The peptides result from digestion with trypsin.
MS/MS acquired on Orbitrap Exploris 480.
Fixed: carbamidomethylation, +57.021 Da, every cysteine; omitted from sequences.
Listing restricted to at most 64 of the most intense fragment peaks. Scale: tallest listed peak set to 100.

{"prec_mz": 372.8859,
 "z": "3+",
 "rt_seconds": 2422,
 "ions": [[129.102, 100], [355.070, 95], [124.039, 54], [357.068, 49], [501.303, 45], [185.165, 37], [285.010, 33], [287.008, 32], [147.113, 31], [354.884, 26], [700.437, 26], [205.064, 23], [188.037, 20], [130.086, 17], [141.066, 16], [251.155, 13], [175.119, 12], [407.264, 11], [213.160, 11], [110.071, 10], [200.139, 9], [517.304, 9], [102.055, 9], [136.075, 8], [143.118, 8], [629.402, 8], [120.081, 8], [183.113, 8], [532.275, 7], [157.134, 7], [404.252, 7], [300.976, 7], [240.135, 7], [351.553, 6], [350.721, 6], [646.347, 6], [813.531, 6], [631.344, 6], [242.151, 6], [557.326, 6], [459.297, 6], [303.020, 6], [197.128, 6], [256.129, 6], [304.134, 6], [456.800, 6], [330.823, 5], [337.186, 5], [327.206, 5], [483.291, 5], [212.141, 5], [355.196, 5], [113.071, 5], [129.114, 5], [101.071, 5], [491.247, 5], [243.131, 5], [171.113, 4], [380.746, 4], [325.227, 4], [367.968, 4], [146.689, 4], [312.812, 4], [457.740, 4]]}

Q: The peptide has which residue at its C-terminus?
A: Lysine, K.

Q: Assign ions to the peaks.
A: 147.113 (y1 +K), 404.252 (y4 +GTV), 501.303 (y5 +P), 251.155 (y5²⁺), 629.402 (y6 +K), 700.437 (y7 +A), 350.721 (y7²⁺), 813.531 (y8 +L), 407.264 (y8²⁺), 456.800 (y9²⁺ +V), 205.064 (b2 +GM[Oxidation]), 304.134 (b3 +V), 129.102 (y1-H2O), 130.086 (y1-NH3), 483.291 (y5-H2O), 242.151 (y5-H2O²⁺), 141.066 (b2-CH4SO), 240.135 (b3-CH4SO), 351.553 (prec-CH4SO³⁺), 256.129 (internal-PGT), 355.196 (internal-PGTV)

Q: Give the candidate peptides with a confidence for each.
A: GM[Oxidation]VLAKPGTVK
Conf.: 0.99

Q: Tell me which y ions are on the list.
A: y1, y4, y5, y6, y7, y8 and y9.

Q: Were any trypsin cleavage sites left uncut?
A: No site was missed.